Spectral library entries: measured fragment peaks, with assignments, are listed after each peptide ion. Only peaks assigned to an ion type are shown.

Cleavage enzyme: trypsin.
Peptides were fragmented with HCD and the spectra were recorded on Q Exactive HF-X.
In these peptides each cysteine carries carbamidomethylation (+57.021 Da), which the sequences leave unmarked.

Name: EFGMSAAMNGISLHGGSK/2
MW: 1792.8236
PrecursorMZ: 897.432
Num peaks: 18
120.083 100 Imm-F
129.104 16 y1-18
249.127 16 a2
259.111 13 b2-18
334.144 33 b3
348.193 23 y4
485.254 23 y5
534.206 10 b5-18
676.286 12 b7-18
685.374 28 y7
759.379 10 y16^2+
855.483 23 y9
888.430 17 parent-18^2+
969.523 37 y10
1100.568 36 y11
1171.607 33 y12
1242.646 19 y13
1329.676 28 y14
Confidence in the match: high, 99%